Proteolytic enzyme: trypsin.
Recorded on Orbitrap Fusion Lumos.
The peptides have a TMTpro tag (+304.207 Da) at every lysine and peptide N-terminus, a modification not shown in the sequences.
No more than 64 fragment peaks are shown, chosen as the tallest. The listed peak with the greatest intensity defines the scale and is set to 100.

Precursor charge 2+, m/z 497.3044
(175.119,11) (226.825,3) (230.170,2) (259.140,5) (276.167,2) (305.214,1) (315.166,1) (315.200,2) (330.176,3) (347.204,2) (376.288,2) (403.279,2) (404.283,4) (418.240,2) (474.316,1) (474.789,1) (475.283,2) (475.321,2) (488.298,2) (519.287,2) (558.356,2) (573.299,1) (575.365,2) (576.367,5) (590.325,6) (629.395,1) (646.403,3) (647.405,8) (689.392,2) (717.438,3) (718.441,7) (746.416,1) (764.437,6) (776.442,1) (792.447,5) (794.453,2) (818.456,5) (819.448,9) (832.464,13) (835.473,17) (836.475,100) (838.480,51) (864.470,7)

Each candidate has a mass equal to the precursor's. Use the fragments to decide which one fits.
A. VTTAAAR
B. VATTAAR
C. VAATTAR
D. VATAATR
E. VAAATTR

D = VATAATR. Matched b and y ions by option: 3 for A, 7 for B, 7 for C, 11 for D and 7 for E.

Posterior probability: 0.99
Matched peaks:
y1	175.12
y2-NH3	259.14
y2	276.17
tag ion	305.21
int ATAA	315.17
y3-NH3	330.18
y3	347.20
a1	376.29
b1	404.28
y4	418.24
b2	475.32
precursor-H2O 2+	488.30
y5	519.29
b3-H2O	558.36
y6-NH3	573.30
b3	576.37
y6	590.33
b4-H2O	629.40
b4	647.41
b5	718.44